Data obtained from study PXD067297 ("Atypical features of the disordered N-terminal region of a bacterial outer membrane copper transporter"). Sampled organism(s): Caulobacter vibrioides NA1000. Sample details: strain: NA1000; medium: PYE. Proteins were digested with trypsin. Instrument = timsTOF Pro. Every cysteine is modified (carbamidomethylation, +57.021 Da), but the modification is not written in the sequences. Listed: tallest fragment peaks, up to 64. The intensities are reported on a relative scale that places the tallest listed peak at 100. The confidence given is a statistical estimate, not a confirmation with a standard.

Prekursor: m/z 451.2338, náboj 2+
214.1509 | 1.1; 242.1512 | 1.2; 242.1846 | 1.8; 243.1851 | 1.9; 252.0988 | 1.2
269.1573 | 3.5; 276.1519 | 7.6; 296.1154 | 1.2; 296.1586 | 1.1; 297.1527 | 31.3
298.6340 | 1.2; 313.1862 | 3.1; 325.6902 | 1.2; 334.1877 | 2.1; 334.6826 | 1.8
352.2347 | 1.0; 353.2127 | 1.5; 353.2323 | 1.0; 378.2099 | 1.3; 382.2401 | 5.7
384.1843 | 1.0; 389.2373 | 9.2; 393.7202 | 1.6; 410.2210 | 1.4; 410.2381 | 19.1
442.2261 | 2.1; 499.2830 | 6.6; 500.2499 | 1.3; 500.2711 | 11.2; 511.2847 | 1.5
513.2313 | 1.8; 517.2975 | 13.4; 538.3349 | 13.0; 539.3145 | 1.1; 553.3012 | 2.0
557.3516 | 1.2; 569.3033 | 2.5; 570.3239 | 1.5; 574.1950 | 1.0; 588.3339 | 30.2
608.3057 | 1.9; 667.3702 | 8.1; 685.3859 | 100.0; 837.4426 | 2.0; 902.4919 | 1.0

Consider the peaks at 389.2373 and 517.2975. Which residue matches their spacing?
Delta = 128.0602; match: glutamine (Q) (residue mass 128.0586).

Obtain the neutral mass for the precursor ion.
The value is 900.453 Da, the product of (m/z − 1.00728) and 2.

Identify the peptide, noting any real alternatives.
DTPAQLKE
Confidence: 99%

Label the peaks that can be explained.
int QL at 242.1512 | int LK at 242.1846 | y2 at 276.1519 | int PAQ at 297.1527 | int AQL at 313.1862 | y6-H2O 2+ at 334.1877 | y6-NH3 2+ at 334.6826 | y3 at 389.2373 | y7 2+ at 393.7202 | int PAQL at 410.2381 | prec-H2O 2+ at 442.2261 | y4-H2O at 499.2830 | y4-NH3 at 500.2711 | b5 at 513.2313 | y4 at 517.2975 | int PAQLK at 538.3349 | y5-H2O at 570.3239 | y5 at 588.3339 | b6-H2O at 608.3057 | y6-H2O at 667.3702 | y6 at 685.3859

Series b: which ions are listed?
b5.

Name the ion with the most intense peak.
m/z 685.3859 is labelled y6, which refers to the last 6 residues (PAQLKE), charge 1+.

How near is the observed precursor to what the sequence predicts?
Error in ppm: -2.5 (calculated m/z 451.2349).

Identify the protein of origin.
SCO1/SenC family protein (CCNA_03618, A0A0H3CC20), residues 104 to 111.